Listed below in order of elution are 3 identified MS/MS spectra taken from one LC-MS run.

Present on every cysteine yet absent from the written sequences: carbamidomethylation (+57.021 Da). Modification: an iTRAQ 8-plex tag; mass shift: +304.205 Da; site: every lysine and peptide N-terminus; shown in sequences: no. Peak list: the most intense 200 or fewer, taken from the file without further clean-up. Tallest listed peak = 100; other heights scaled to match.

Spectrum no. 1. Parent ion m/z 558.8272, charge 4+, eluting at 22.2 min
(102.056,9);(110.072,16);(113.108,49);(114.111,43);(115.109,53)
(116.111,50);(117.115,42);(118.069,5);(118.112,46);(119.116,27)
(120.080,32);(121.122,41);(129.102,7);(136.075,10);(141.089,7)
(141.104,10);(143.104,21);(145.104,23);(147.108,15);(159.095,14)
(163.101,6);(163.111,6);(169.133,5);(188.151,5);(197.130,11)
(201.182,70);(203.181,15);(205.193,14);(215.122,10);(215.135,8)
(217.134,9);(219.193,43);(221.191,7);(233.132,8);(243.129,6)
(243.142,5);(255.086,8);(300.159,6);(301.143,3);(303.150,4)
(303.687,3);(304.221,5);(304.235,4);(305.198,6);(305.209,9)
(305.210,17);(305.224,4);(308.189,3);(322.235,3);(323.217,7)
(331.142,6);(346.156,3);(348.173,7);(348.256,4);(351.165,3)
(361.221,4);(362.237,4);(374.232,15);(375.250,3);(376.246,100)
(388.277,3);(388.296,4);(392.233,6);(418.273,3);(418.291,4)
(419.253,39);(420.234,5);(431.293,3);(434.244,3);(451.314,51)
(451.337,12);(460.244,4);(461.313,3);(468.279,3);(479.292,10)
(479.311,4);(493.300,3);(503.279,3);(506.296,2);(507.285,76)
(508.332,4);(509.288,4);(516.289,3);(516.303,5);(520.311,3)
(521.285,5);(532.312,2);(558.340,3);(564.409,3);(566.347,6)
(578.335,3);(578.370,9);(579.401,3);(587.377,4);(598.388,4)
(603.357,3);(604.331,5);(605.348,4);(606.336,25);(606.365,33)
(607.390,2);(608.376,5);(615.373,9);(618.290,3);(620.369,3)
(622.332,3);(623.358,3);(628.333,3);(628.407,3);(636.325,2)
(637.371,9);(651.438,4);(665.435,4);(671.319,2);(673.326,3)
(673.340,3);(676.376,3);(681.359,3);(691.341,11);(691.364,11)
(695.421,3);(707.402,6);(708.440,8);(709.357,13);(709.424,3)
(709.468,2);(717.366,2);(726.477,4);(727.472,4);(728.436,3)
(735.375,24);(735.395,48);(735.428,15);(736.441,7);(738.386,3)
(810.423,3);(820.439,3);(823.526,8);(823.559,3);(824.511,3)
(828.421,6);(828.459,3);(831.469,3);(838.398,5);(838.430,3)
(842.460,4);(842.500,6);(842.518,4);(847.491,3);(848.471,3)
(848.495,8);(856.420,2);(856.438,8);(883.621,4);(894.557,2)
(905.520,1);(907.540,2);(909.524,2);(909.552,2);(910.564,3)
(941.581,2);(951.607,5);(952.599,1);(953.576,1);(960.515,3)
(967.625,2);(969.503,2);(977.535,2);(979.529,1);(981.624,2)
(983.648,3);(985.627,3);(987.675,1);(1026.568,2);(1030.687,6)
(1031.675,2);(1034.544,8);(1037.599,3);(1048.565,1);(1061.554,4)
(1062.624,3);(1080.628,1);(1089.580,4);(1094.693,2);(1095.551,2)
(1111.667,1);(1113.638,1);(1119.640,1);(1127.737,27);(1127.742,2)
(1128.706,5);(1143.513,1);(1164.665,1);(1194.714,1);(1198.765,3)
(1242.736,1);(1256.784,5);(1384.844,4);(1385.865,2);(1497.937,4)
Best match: AMVELEGAPFKK [0.99]
Chemical formula: C81[13C]21H170N23[15N]3O26S
Theoretical neutral mass: 2231.3116 Da
Error: -14.3 ppm
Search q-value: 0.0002
Fragment assignments: 102.056: Imm-E | 113.108: tag reporter | 114.111: tag reporter | 115.109: tag reporter | 116.111: tag reporter | 117.115: tag reporter | 118.112: tag reporter | 119.116: tag reporter | 121.122: tag reporter | 305.210: intact tag | 348.256: a1 | 376.246: b1 | 451.314: y1 | 479.292: a2 | 507.285: b2 | 578.370: a3 | 606.365: b3 | 628.407: y6 2+ | 707.402: a4 | 735.395: b4 | 848.495: b5 | 883.621: y2 | 977.535: b6 | 1030.687: y3 | 1034.544: b7 | 1127.737: y4 | 1198.765: y5 | 1384.844: y7 | 1497.937: y8

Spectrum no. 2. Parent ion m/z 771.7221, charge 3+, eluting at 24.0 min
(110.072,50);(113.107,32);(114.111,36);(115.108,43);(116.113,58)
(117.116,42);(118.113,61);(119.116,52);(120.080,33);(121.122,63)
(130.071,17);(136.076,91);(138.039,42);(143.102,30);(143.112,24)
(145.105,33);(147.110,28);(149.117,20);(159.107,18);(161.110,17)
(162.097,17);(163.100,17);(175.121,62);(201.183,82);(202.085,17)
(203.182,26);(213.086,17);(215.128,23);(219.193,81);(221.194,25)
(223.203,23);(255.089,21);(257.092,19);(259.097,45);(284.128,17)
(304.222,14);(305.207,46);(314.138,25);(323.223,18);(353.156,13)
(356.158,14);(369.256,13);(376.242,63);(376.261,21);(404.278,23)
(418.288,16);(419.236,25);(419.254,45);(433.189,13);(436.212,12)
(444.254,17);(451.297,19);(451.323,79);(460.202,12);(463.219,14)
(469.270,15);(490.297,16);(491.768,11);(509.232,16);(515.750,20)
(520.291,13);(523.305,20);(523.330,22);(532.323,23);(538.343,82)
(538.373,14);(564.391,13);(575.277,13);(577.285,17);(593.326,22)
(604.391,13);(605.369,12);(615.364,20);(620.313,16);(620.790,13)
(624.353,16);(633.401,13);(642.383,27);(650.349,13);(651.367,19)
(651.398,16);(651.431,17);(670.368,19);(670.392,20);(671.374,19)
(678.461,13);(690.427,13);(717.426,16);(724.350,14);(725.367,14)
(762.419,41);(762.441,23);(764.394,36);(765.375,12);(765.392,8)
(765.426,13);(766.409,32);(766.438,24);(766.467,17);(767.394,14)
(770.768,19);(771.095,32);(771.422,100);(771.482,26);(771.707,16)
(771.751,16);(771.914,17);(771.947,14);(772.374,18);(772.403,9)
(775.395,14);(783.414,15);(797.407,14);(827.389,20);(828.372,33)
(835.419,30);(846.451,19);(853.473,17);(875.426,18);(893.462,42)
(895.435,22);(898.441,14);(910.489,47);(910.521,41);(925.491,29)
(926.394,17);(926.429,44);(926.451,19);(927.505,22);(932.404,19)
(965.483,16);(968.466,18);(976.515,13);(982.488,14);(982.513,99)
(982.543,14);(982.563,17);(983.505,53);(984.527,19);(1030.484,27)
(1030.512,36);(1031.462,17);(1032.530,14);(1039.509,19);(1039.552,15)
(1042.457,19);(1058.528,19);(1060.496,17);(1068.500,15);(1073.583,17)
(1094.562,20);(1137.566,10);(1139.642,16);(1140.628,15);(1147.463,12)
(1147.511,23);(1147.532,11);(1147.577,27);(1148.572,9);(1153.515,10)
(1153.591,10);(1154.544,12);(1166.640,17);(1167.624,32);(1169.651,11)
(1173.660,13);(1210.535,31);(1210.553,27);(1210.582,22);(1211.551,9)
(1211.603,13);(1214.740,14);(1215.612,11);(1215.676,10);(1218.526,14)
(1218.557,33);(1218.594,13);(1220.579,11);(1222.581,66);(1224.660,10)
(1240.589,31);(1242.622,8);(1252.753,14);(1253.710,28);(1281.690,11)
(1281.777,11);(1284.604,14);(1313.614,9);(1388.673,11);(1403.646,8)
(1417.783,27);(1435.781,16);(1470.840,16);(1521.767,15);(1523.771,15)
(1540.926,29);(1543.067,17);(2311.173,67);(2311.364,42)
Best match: AFQDCINSYGSDISK [0.99]
Chemical formula: C86[13C]14H157N25[15N]2O33S
Theoretical neutral mass: 2312.1568 Da
Error: -5.3 ppm
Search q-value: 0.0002
Fragment assignments: 113.107: tag reporter | 114.111: tag reporter | 115.108: tag reporter | 116.113: tag reporter | 117.116: tag reporter | 118.113: tag reporter | 119.116: tag reporter | 121.122: tag reporter | 136.076: Imm-Y | 376.242: b1 | 451.323: y1 | 538.343: y2 | 651.367: b3 | 651.431: y3 | 765.375: y11-H2O 2+ | 766.409: b4 | 766.467: y4 | 898.441: a5 | 910.521: y6 | 926.429: b5 | 1039.509: b6 | 1073.583: y7 | 1222.581: b8-H2O | 1240.589: b8 | 1403.646: b9

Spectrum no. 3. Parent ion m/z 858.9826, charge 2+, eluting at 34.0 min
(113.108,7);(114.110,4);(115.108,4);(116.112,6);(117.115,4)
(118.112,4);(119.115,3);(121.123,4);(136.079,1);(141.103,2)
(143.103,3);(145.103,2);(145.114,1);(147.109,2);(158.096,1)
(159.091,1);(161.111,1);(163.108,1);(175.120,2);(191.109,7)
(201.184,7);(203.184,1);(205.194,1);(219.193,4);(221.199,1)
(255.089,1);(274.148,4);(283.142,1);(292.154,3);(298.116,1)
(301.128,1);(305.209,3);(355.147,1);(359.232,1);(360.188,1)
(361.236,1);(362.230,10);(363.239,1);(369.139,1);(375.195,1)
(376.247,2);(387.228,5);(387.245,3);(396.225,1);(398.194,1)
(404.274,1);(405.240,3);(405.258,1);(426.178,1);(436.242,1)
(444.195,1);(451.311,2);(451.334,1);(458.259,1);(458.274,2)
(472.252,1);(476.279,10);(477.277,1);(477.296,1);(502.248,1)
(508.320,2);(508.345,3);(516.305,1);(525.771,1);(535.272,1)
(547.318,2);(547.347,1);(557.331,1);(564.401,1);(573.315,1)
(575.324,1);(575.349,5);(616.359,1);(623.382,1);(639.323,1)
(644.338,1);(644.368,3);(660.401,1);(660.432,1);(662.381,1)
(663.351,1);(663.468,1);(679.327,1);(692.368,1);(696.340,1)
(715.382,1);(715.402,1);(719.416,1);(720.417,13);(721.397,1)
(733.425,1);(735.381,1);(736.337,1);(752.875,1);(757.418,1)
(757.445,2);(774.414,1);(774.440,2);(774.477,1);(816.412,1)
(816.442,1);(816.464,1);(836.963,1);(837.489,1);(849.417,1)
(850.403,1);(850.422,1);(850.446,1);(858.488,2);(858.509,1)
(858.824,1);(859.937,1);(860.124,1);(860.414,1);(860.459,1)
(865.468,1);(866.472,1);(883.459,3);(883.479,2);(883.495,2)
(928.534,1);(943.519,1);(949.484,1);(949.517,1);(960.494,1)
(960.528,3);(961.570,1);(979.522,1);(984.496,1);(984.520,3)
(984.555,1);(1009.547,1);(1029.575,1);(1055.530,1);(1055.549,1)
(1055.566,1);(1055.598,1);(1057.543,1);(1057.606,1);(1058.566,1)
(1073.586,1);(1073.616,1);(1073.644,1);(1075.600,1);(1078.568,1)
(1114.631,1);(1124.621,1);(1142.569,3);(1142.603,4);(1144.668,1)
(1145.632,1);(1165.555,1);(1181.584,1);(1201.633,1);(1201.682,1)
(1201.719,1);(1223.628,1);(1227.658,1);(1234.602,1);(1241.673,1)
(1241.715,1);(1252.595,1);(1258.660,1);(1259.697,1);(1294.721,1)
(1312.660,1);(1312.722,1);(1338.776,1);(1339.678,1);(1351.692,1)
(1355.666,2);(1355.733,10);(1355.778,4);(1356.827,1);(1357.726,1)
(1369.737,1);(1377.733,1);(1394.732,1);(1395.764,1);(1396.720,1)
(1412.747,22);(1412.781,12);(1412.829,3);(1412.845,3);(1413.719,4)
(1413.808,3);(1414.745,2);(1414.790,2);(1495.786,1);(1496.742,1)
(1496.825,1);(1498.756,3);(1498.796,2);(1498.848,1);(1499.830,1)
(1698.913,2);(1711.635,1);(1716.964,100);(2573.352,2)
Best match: GPGGALWNIGLTTR [0.90]
Chemical formula: C70[13C]7H125N22[15N]O21
Theoretical neutral mass: 1715.9626 Da
Error: -6.9 ppm
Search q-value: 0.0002
Fragment assignments: 113.108: tag reporter | 114.110: tag reporter | 115.108: tag reporter | 116.112: tag reporter | 117.115: tag reporter | 118.112: tag reporter | 119.115: tag reporter | 121.123: tag reporter | 159.091: Imm-W | 175.120: y1 | 305.209: intact tag | 360.188: y3-NH3 | 362.230: b1 | 472.252: y8-NH3 2+ | 516.305: b3 | 547.318: y5 | 644.368: b5 | 660.401: y6 | 757.418: y7-NH3 | 757.445: b6 | 774.440: y7 | 943.519: b7 | 960.528: y8 | 1055.598: y9-H2O | 1073.616: y9 | 1201.682: y11 | 1227.658: b10 | 1241.673: y12-NH3 | 1258.660: y12 | 1355.733: y13 | 1716.964: p

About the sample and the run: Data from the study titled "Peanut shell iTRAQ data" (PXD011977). Organism: Arachis hypogaea. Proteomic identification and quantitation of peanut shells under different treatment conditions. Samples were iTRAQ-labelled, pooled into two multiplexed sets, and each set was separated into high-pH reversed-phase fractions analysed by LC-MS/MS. Recorded for this sample: run type: fraction series; material: shell; extract: high-pH reversed-phase peptide fraction; itraq channels: mixed treatment conditions. Proteolytic enzyme: trypsin. Tandem mass spectra were obtained on TripleTOF 5600.